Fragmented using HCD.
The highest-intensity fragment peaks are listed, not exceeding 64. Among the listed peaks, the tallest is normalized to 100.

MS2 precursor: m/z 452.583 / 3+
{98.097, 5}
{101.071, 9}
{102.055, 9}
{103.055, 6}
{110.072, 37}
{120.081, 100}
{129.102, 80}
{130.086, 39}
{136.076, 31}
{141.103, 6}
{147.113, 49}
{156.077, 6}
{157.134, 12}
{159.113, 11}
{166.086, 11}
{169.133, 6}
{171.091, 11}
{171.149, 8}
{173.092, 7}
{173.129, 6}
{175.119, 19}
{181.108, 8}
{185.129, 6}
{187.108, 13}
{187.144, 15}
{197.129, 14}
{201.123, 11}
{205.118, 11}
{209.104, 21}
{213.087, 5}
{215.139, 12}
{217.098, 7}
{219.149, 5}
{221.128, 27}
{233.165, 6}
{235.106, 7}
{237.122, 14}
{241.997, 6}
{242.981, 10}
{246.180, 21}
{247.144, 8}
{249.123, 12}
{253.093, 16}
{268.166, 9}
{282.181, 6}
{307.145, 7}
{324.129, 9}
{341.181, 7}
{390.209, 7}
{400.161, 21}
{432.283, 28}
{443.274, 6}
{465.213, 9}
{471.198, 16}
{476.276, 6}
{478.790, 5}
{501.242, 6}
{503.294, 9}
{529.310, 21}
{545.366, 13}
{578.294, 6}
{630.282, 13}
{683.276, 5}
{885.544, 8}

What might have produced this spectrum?
FDHAPDKLSVVK
Posterior probability: 99%

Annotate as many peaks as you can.
110.07	Imm-H
120.08	Imm-F
129.10	y1-H2O
130.09	y1-NH3
147.11	y1
173.13	y3 2+
235.11	a2
246.18	y2
324.13	DHA internal
341.18	PDK internal
400.16	b3
432.28	y4
443.27	y8 2+
471.20	b4
478.79	y9 2+
545.37	y5
683.28	b6
885.54	y8

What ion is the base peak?
The ion Imm-F gives the peak at m/z 120.081; it corresponds to the immonium ion of phenylalanine.

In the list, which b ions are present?
b3, b4 and b6.

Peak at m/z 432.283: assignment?
m/z 432.283 = y4; the last 4 residues (SVVK), charge 1+.